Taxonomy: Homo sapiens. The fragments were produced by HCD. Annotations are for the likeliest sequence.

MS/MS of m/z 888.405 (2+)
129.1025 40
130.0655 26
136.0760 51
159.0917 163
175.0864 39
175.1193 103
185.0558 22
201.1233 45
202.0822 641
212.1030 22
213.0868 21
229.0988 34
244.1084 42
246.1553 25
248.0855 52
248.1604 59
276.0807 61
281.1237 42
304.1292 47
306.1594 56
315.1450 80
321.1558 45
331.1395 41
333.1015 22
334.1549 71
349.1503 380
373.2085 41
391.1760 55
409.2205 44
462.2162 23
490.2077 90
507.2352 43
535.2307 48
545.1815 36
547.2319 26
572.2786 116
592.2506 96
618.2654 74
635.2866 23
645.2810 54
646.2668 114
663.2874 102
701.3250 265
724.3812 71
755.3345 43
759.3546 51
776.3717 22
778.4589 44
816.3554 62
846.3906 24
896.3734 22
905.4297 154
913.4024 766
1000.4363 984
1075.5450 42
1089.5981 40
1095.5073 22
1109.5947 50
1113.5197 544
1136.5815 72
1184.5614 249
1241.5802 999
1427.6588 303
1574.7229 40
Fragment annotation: 136.0760 -> imm Y, 159.0917 -> imm W, 175.1193 -> y1, 185.0558 -> b2-17, 201.1233 -> internal LS, 202.0822 -> b2, 213.0868 -> internal PD, 244.1084 -> internal WG, 246.1553 -> y2, 306.1594 -> internal FW-28, 315.1450 -> internal WGA, 321.1558 -> a3, 331.1395 -> b3-18, 334.1549 -> internal FW, 349.1503 -> b3, 391.1760 -> internal FWG, 409.2205 -> y3, 462.2162 -> internal FWGA, 507.2352 -> a4, 535.2307 -> b4, 572.2786 -> y4, 592.2506 -> b5, 645.2810 -> b6-18, 646.2668 -> b6-17, 663.2874 -> b6, 701.3250 -> y5, 776.3717 -> b7, 816.3554 -> y6, 896.3734 -> y7-17, 913.4024 -> y7, 1000.4363 -> y8, 1095.5073 -> y9-18, 1113.5197 -> y9, 1184.5614 -> y10, 1241.5802 -> y11, 1427.6588 -> y12, 1574.7229 -> y13
First choice: SNFWGALSPDEYYAR, near certain
Mods: none
Chemical formula: C82H110N20O25
Monoisotopic mass: 1774.7951 Da
Bonds covered: 13 of 14
Species: Homo sapiens
Neutral mass: 1774.795 Da